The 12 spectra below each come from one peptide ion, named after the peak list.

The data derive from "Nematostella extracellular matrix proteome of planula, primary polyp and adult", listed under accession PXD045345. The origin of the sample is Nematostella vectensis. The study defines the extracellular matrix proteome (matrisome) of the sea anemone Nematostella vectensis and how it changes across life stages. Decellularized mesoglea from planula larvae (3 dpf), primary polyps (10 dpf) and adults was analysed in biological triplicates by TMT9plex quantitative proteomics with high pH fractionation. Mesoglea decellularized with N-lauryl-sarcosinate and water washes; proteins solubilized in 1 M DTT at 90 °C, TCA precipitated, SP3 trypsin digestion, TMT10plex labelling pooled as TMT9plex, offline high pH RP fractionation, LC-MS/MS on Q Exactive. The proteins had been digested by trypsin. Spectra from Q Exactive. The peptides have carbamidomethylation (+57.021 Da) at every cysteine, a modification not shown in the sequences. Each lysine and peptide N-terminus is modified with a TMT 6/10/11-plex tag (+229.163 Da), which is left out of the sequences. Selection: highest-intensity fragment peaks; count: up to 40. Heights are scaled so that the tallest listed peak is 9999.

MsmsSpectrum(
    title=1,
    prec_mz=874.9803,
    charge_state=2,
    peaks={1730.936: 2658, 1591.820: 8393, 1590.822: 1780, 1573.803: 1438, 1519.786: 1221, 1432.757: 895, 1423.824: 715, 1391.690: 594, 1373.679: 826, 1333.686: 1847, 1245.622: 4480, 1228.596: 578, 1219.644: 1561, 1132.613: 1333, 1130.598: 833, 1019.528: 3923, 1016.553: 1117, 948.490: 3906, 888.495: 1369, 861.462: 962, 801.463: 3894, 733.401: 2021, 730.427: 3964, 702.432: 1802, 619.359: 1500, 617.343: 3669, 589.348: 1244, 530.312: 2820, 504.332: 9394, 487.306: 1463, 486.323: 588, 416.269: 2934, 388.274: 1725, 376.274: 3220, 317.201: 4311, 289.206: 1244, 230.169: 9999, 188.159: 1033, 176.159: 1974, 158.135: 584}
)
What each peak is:
376.274	y1
504.332	y2
619.359	y3
733.401	y4
861.462	y5
948.490	y6
1019.528	y7
1132.613	y8
1219.644	y9
1333.686	y10
1432.757	y11
317.201	b1
416.269	b2
530.312	b3
617.343	b4
730.427	b5
801.463	b6
888.495	b7
1016.553	b8
1130.598	b9
1245.622	b10
1373.679	b11
486.323	y2-H2O
487.306	y2-NH3
1228.596	b10-NH3
289.206	a1
388.274	a2
589.348	a4
702.432	a5
230.169	whole tag
Proposed sequence: SVNSLASQNDQK
Match confidence: 99%

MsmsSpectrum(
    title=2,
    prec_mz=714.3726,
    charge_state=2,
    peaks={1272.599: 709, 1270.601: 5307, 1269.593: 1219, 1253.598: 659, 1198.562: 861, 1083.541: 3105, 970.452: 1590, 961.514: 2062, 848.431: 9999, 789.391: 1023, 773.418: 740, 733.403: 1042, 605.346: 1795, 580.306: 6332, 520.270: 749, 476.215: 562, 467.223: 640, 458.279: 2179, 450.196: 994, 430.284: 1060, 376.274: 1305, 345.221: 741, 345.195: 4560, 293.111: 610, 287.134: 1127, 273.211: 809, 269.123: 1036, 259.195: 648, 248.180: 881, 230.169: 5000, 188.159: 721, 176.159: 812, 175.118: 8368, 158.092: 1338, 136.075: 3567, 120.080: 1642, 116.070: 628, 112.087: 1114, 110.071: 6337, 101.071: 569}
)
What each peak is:
175.118	y1
467.223	y3
580.306	y4
970.452	y7
1083.541	y8
345.195	b1
458.279	b2
605.346	b3
733.403	b4
848.431	b5
961.514	b6
158.092	y1-NH3
287.134	y2-NH3
450.196	y3-NH3
430.284	a2
293.111	int. YE
101.071	immonium Q
112.087	immonium R-NH3
120.080	immonium F
136.075	immonium Y
230.169	whole tag
Proposed sequence: DIFQDIYER
Match confidence: 99%

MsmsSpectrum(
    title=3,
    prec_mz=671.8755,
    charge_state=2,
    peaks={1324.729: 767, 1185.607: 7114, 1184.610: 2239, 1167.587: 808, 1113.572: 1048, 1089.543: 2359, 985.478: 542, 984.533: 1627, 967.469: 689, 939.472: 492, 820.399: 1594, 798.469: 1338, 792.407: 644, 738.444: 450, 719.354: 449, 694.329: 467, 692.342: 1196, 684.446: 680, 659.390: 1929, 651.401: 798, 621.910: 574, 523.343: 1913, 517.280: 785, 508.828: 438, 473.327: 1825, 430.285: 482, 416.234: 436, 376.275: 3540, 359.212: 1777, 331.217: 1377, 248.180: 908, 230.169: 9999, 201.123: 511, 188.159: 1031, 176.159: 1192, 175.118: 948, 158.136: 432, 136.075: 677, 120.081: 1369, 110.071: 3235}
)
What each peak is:
376.275	y1
523.343	y2
651.401	y3
798.469	y4
984.533	y6
359.212	b1
416.234	b2
692.342	b4
820.399	b5
967.469	b6
331.217	a1
517.280	a3
792.407	a5
939.472	a6
120.081	immonium F
230.169	whole tag
Proposed sequence: EGEFQFK
Match confidence: 99%

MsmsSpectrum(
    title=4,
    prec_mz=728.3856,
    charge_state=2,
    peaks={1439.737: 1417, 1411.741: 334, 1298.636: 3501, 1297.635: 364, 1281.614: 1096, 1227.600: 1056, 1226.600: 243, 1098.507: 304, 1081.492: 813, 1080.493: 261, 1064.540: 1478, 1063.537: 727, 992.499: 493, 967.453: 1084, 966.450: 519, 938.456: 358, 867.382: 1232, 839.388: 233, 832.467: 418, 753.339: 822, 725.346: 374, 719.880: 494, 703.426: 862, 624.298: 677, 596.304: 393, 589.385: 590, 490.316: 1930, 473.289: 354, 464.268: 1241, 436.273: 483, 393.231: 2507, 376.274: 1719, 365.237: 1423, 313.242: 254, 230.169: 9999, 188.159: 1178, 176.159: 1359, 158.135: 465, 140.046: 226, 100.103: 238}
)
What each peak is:
376.274	y1
490.316	y2
589.385	y3
703.426	y4
832.467	y5
992.499	y6
1063.537	y7
393.231	b1
464.268	b2
624.298	b3
753.339	b4
867.382	b5
966.450	b6
1080.493	b7
473.289	y2-NH3
365.237	a1
436.273	a2
596.304	a3
725.346	a4
839.388	a5
938.456	a6
230.169	whole tag
Proposed sequence: YACENVNK
Match confidence: 99%

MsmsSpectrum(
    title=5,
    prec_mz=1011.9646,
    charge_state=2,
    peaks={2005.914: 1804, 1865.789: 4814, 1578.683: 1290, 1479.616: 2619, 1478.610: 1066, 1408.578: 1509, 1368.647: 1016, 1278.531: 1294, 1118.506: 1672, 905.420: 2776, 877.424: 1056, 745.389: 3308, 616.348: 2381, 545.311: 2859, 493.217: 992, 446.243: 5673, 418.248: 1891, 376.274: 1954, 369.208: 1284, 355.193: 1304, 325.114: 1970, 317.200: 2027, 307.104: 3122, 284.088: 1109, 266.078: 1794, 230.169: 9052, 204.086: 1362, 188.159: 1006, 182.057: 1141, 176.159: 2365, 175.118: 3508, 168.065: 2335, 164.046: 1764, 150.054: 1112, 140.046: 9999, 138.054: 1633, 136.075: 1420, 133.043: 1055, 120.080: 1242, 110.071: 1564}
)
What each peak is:
175.118	y1
493.217	y4
1118.506	y9
1278.531	y10
1478.610	y12
317.200	b1
446.243	b2
545.311	b3
616.348	b4
745.389	b5
905.420	b6
418.248	a2
877.424	a6
120.080	immonium F
133.043	immonium C(cam)
136.075	immonium Y
230.169	whole tag
Proposed sequence: SEVAECPFFAYGCTR
Match confidence: 99%

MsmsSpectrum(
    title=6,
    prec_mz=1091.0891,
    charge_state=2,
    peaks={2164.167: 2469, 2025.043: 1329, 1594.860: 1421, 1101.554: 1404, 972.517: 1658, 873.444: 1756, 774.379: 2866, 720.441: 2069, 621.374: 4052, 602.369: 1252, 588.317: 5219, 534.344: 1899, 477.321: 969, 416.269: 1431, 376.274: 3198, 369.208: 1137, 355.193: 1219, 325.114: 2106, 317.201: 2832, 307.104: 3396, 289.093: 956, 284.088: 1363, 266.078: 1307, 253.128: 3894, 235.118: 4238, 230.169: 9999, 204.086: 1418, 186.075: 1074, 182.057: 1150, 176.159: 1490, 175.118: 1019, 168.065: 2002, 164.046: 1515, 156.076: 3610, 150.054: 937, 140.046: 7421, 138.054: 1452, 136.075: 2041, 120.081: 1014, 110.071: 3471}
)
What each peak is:
376.274	y1
477.321	y2
534.344	y3
621.374	y4
720.441	y5
317.201	b1
416.269	b2
588.317	b4
774.379	b6
873.444	b7
972.517	b8
1101.554	b9
120.081	immonium F
230.169	whole tag
Proposed sequence: SVGDGEVVEFNVVSGTK
Match confidence: 99%

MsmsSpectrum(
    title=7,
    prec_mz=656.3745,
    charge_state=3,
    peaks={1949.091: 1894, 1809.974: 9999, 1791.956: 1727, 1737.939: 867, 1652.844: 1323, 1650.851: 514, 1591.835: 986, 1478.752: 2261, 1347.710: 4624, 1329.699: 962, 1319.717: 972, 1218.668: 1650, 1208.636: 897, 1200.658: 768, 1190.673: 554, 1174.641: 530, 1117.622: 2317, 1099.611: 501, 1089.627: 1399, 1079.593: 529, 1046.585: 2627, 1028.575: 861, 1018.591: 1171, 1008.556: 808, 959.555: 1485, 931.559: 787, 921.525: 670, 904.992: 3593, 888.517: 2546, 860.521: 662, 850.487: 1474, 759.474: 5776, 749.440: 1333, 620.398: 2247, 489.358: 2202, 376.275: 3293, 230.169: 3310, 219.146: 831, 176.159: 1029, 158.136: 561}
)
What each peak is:
376.275	y1
489.358	y2
620.398	y3
749.440	y4
850.487	y5
921.525	y6
1008.556	y7
1079.593	y8
1208.636	y9
759.474	b3
888.517	b4
959.555	b5
1046.585	b6
1117.622	b7
1218.668	b8
1347.710	b9
1478.752	b10
1591.835	b11
1028.575	b6-H2O
1099.611	b7-H2O
1200.658	b8-H2O
1329.699	b9-H2O
860.521	a4
931.559	a5
1018.591	a6
1089.627	a7
1190.673	a8
1319.717	a9
230.169	whole tag
Proposed sequence: GKDEASATEMLK
Match confidence: 99%

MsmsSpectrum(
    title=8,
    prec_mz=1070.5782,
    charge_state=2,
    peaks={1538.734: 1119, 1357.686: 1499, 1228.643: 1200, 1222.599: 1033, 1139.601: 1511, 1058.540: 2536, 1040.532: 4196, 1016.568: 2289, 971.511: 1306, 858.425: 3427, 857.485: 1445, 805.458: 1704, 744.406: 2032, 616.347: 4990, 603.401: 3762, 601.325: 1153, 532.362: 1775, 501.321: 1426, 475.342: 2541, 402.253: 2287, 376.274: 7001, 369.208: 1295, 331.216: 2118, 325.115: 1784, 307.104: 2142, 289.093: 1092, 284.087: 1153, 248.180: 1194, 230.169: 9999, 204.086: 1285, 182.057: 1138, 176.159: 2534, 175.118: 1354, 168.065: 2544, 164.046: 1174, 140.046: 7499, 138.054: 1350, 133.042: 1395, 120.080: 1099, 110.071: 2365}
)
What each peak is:
376.274	y1
475.342	y2
532.362	y3
603.401	y4
805.458	y6
331.216	b1
402.253	b2
501.321	b3
616.347	b4
744.406	b5
857.485	b6
1222.599	b9
230.169	whole tag
Proposed sequence: TAVDQLSYDISDAGVK
Match confidence: 99%

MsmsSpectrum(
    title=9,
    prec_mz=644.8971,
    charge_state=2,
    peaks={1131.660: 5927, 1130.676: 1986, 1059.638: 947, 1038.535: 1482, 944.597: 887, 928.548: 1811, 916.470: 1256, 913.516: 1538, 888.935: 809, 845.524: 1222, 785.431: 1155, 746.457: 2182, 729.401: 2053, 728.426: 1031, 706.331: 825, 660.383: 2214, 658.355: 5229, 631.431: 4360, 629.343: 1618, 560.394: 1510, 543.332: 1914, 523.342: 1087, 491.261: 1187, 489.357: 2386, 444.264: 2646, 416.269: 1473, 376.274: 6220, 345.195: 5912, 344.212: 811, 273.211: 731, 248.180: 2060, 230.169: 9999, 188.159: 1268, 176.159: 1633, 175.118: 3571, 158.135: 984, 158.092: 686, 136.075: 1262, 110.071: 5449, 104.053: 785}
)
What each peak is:
376.274	y1
489.357	y2
560.394	y3
631.431	y4
746.457	y5
845.524	y6
944.597	y7
345.195	b1
444.264	b2
543.332	b3
658.355	b4
729.401	b5
913.516	b7
416.269	a2
230.169	whole tag
Proposed sequence: DVVDAAIK
Match confidence: 99%

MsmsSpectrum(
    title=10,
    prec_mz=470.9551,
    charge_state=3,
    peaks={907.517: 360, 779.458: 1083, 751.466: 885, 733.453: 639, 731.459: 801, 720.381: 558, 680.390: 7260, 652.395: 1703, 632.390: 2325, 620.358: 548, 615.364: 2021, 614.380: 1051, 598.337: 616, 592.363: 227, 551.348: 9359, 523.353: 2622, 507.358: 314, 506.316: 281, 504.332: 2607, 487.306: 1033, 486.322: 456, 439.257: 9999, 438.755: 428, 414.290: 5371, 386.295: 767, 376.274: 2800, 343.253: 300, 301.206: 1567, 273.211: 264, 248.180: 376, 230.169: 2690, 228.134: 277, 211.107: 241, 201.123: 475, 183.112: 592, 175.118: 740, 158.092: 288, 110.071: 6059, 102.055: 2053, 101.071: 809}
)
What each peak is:
376.274	y1
504.332	y2
632.390	y3
731.459	y4
301.206	b1
414.290	b2
551.348	b3
680.390	b4
779.458	b5
907.517	b6
486.322	y2-H2O
487.306	y2-NH3
614.380	y3-H2O
615.364	y3-NH3
273.211	a1
386.295	a2
523.353	a3
652.395	a4
751.466	a5
228.134	int. VQ
101.071	immonium Q
102.055	immonium E
110.071	immonium H
230.169	whole tag
Proposed sequence: AIHEVQQK
Match confidence: 99%

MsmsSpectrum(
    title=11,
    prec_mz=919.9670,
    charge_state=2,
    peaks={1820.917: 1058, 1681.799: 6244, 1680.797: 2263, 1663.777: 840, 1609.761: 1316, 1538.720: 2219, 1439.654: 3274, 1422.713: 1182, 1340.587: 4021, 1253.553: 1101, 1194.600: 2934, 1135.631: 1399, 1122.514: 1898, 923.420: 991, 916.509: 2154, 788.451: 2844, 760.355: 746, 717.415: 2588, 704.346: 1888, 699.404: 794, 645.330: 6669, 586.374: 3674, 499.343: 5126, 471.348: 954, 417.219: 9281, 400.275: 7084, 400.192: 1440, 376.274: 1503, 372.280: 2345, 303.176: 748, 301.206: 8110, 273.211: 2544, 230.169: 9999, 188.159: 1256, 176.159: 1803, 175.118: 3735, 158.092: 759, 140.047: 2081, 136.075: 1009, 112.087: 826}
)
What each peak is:
175.118	y1
303.176	y2
417.219	y3
645.330	y5
760.355	y6
923.420	y7
1122.514	y9
1253.553	y10
1340.587	y11
1439.654	y12
1538.720	y13
301.206	b1
400.275	b2
499.343	b3
586.374	b4
717.415	b5
788.451	b6
916.509	b7
1194.600	b9
1422.713	b11
158.092	y1-NH3
400.192	y3-NH3
699.404	b5-H2O
273.211	a1
372.280	a2
471.348	a3
112.087	immonium R-NH3
136.075	immonium Y
230.169	whole tag
Proposed sequence: AVVSMAQYDIDNQR
Match confidence: 99%

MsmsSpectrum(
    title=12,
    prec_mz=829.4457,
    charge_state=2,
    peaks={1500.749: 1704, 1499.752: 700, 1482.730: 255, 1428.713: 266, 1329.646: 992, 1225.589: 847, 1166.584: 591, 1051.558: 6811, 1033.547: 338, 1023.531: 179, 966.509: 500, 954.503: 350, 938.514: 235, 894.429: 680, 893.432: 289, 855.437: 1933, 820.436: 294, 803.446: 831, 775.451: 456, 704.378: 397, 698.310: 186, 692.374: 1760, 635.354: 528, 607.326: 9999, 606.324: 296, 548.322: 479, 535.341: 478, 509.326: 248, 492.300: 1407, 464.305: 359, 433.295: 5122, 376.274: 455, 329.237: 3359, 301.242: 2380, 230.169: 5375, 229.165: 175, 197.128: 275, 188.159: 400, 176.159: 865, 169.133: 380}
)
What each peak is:
376.274	y1
433.295	y2
548.322	y3
635.354	y4
692.374	y5
855.437	y6
954.503	y7
1051.558	y8
1166.584	y9
1329.646	y10
329.237	b1
492.300	b2
607.326	b3
704.378	b4
803.446	b5
966.509	b6
1023.531	b7
1225.589	b9
1033.547	y8-H2O
301.242	a1
464.305	a2
775.451	a5
938.514	a6
820.436	prec-H2O^2
169.133	int. PV-CO
197.128	int. PV
230.169	whole tag
Proposed sequence: VYDPVYGSDGK
Match confidence: 99%